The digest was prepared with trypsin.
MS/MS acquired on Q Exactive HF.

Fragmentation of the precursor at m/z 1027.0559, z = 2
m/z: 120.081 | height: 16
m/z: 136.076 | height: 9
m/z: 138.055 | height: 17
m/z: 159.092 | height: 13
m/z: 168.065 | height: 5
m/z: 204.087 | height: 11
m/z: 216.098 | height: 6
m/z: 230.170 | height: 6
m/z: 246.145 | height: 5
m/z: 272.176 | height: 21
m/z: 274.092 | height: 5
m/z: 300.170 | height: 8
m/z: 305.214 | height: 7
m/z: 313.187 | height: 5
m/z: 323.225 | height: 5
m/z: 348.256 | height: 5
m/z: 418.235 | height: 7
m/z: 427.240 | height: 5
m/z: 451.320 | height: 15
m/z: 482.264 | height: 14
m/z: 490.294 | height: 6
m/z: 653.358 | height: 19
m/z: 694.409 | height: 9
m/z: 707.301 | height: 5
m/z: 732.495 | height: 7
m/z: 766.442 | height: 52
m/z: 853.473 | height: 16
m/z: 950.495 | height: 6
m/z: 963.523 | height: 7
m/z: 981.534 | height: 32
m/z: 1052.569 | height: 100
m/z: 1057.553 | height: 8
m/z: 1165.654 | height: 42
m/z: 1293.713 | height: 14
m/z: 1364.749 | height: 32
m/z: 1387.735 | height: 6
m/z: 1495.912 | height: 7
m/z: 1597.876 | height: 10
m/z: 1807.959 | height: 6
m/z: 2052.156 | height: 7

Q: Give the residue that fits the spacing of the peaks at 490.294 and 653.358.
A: Here the gap is 163.064, a match for tyrosine (Y) with its residue mass of 163.063.

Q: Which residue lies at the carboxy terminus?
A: Asparagine, N.

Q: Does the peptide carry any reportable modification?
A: Yes, it has a TMTpro tag on the N-terminus.

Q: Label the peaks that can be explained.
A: 136.076 -> imm. Y | 159.092 -> imm. W | 216.098 -> internal-SQ | 246.145 -> y2 | 272.176 -> internal-WI-CO | 300.170 -> internal-WI | 305.214 -> whole tag | 313.187 -> internal-QAL | 348.256 -> a1 | 490.294 -> b2 | 653.358 -> b3 | 766.442 -> b4 | 853.473 -> b5 | 963.523 -> b6-H2O | 981.534 -> b6 | 1052.569 -> b7 | 1165.654 -> b8 | 1293.713 -> b9 | 1364.749 -> b10 | 1807.959 -> b14

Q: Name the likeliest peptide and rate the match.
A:
#1 [+304.2071]-ANYLSQALQAGTVWIN, probability 99%

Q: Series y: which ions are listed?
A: y2.

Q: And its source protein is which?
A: Aldehyde dehydrogenase, mitochondrial (Aldh2, P11884), residues 458 to 473.